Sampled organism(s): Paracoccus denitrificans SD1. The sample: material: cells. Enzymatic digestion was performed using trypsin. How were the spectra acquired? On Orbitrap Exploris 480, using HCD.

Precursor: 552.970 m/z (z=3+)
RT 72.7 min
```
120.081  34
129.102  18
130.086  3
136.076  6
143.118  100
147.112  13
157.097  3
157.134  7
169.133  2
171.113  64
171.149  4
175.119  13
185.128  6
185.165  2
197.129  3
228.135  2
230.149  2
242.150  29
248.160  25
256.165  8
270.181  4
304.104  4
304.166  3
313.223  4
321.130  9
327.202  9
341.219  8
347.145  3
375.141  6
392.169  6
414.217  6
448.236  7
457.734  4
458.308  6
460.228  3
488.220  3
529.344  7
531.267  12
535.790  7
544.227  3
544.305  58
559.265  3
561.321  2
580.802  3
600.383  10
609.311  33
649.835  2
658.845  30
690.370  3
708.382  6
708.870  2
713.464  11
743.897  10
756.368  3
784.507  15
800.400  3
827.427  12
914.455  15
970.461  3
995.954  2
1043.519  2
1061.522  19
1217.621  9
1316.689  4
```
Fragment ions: 147.112 [y1 +K]; 248.160 [y2 +T]; 448.236 [y4 +AE]; 561.321 [y5 +I]; 690.370 [y6 +E]; 827.427 [y7 +H]; 414.217 [y7²⁺]; 914.455 [y8 +S]; 457.734 [y8²⁺]; 1061.522 [y9 +F]; 531.267 [y9²⁺]; 580.802 [y10²⁺ +V]; 1217.621 [y11 +G]; 609.311 [y11²⁺]; 1316.689 [y12 +V]; 658.845 [y12²⁺]; 708.382 [y13²⁺ +V]; 743.897 [y14²⁺ +A]; 171.113 [b2 +GI]; 242.150 [b3 +A]; 341.219 [b4 +V]; 129.102 [y1-H2O]; 130.086 [y1-NH3]; 230.149 [y2-H2O]; 544.305 [y5-NH3]; 1043.519 [y9-H2O]; 649.835 [y12-H2O²⁺]; 143.118 [a2]; 313.223 [a4]; 157.097 [internal VG]; 157.134 [internal IA-CO]; 185.128 [internal IA]; 256.165 [internal VVG]; 270.181 [internal AVV]; 304.166 [internal GVF]; 327.202 [internal AVVG]; 120.081 [Imm-F]
Candidate: GIAVVGVFSHEIAETK, probability 0.99
Mods: none
Bond coverage: 13 of 15
Protein match: ATP-dependent Clp protease adapter protein ClpS (clpS, A1B2V9)
Location: 68-83
Protein's organism: Paracoccus denitrificans
Observed mass: 1655.888 Da